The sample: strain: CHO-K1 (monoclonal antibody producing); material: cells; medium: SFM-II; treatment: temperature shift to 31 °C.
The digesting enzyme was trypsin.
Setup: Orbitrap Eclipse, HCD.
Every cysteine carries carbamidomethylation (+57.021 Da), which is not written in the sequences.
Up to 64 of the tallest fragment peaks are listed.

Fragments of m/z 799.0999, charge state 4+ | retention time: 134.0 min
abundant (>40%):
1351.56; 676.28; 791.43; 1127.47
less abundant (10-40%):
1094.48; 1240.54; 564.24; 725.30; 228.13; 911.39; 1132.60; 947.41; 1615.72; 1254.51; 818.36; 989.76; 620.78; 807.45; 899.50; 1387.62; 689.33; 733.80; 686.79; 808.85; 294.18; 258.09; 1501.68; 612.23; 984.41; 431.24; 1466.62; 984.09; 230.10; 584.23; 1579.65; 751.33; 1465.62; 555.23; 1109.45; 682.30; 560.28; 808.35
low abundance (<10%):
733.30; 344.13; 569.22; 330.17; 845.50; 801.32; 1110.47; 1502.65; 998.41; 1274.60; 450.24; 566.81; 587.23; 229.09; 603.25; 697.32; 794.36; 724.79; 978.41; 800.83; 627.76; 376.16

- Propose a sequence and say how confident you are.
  {"NLPDMMHLWSEIFNNPCFEEEEHFK": "almost certain"}

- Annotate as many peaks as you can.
  228.13 = b2, 294.18 = y2, 344.13 = int(PDM), 376.16 = int(FNN), 431.24 = y3, 560.28 = y4, 612.23 = int(PDMMH), 627.76 = y9 2+, 676.28 = y10 2+, 689.33 = y5, 724.79 = y11-NH3 2+, 733.30 = y11 2+, 733.80 = y11 2+ isotope, 818.36 = y6, 911.39 = y14-H2O 2+, 947.41 = y7, 1094.48 = y8, 1254.51 = y9, 1351.56 = y10, 1579.65 = y12